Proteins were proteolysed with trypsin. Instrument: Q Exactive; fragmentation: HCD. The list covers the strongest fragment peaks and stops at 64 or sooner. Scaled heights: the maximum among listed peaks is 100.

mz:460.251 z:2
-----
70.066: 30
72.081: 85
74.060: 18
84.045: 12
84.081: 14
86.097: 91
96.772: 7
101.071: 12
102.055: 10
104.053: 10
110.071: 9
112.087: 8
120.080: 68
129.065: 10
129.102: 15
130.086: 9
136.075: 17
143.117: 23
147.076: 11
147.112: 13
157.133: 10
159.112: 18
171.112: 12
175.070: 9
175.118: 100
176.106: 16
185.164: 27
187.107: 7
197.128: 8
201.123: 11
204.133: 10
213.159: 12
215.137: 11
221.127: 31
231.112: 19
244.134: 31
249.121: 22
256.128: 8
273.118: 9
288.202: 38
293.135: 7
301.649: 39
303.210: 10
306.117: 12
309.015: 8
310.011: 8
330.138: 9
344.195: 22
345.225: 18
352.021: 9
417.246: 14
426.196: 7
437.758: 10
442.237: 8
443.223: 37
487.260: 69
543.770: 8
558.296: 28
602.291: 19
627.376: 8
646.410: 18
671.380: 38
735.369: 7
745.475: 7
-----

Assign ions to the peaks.
175.118  y1 +R
487.260  y5
244.134  y5^2
558.296  y6 +A
671.380  y7 +L
249.121  b2 +FT
231.112  b2-18
344.195  b3-18
221.127  a2
101.071  internal GA-28
129.065  internal GA
197.128  internal TL-18
215.137  internal TL
70.066  Imm-P
74.060  Imm-T
86.097  Imm-L/I
112.087  Imm-R-17
120.080  Imm-F

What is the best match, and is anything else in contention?
FTLAPGASR (high, 95%)

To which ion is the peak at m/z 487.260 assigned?
m/z 487.260 is assigned as y5, that is, the last 5 residues (PGASR), charge 1+.